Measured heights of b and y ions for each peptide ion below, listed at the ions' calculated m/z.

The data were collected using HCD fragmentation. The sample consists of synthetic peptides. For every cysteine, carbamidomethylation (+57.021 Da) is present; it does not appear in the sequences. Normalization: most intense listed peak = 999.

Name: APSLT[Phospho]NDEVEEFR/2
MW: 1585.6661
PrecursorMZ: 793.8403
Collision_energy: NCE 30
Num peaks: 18
169.10 519 b2+
175.12 390 y1+
256.13 709 b3+
322.19 729 y2+
369.21 200 b4+
451.23 440 y3+
550.23 80 b5+
580.27 689 y4+
664.27 100 b6+
679.34 599 y5+
758.32 999 y12++
779.30 130 b7+
808.38 609 y6+
923.41 709 y7+
1037.45 989 y8+
1218.47 200 y9+
1331.55 130 y10+
1418.58 210 y11+

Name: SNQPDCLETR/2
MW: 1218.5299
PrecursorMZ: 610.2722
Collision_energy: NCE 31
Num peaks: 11
175.12 30 y1+
202.08 180 b2+
276.17 110 y2+
330.14 100 b3+
405.21 80 y3+
445.71 90 y7++
518.29 50 y4+
678.32 140 y5+
793.35 80 y6+
890.40 999 y7+
1018.46 60 y8+

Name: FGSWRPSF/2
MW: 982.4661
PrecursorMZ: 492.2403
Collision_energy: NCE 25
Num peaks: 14
166.09 340 y1+
205.10 450 b2+
253.12 40 y2+
292.13 140 b3+
350.17 190 y3+
390.20 140 y6++
409.70 170 b7++
418.71 40 y7++
506.27 220 y4+
634.31 200 b5+
692.35 370 y5+
779.38 849 y6+
818.39 180 b7+
836.40 999 y7+

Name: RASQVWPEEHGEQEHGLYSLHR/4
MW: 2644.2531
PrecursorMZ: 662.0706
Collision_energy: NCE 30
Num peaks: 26
175.12 257 y1+
312.18 43 y2+
315.18 29 b3+
364.70 86 b6++
425.26 43 y3+
443.24 371 b4+
491.76 57 y8++
512.29 143 y4+
542.30 999 b5+
600.94 43 b15+++
619.95 114 b16+++
639.97 357 y16+++
675.36 328 y5+
713.35 171 y12++
728.38 457 b6+
767.86 43 b13++
781.88 257 y13++
788.44 128 y6+
832.38 200 b14++
845.46 414 y7+
910.92 100 y15++
954.48 128 b8+
959.45 742 y16++
982.52 114 y8+
1083.52 100 b9+
1111.56 43 y9+

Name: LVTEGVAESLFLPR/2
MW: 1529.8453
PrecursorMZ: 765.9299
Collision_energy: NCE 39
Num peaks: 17
175.12 180 y1+
213.16 619 b2+
272.17 639 y2+
314.21 160 b3+
385.26 260 y3+
500.27 80 b5+
532.32 250 y4+
599.34 20 b6+
645.41 140 y5+
732.44 549 y6+
861.48 380 y7+
932.52 999 y8+
1031.59 200 y9+
1088.61 699 y10+
1217.65 240 y11+
1318.70 470 y12+
1417.77 20 y13+

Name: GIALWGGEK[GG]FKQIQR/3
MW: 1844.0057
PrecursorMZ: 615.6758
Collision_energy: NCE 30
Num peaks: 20
171.11 170 b2+
175.12 30 y1+
242.15 310 b3+
303.18 20 y2+
355.23 40 b4+
416.26 20 y3+
531.31 30 y7++
541.31 20 b5+
544.32 50 y4+
587.31 10 b10++
595.84 40 y8++
624.35 120 y9++
652.86 759 y10++
672.42 30 y5+
745.90 999 y11++
802.44 270 y12++
819.48 40 y6+
837.96 440 y13++
1061.62 20 y7+
1304.71 20 y10+